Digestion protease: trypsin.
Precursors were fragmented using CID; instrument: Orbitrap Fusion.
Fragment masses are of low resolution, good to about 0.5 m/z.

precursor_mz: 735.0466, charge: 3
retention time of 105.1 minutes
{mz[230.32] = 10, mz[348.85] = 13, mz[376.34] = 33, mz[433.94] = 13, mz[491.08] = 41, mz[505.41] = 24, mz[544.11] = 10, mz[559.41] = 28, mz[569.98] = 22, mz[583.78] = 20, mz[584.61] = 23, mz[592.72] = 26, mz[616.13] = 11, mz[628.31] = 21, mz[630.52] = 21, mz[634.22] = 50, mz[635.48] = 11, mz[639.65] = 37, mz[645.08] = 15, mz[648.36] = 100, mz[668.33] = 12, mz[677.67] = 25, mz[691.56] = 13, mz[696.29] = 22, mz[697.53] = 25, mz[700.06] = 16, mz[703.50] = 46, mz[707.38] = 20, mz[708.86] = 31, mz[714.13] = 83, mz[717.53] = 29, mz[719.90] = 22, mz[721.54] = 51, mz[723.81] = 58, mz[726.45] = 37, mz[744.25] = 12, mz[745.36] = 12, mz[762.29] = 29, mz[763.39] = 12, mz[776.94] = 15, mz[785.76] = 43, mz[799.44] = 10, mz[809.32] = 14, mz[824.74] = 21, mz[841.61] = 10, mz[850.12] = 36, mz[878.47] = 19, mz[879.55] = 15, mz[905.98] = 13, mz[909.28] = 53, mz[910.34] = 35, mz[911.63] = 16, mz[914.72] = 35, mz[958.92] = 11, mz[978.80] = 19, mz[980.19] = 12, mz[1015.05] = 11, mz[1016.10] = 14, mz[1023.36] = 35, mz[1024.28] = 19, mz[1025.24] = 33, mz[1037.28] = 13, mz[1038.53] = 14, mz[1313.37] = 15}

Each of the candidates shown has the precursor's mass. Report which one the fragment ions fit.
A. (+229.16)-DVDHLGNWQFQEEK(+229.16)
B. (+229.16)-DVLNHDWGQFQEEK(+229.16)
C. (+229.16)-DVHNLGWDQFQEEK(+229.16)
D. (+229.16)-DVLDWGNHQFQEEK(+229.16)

Candidate A, (+229.16)-DVDHLGNWQFQEEK(+229.16). Counting the matched b and y ions gives 19 for A, 11 for B, 11 for C and 12 for D.

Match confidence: very strong
Fragment matches: 348.85 b4++, 376.34 y1, 433.94 b6++, 491.08 b7++, 505.41 y2, 559.41 b3, 583.78 b8++, 634.22 y3, 668.33 a4, 696.29 b4, 721.54 b10++, 745.36 y4-NH3 or y10-H2O++, 762.29 y4, 763.39 y4 iso1, 785.76 b11++, 809.32 b5, 850.12 b12++, 909.28 y5, 910.34 y5 iso1, 914.72 b13++, 1037.28 y6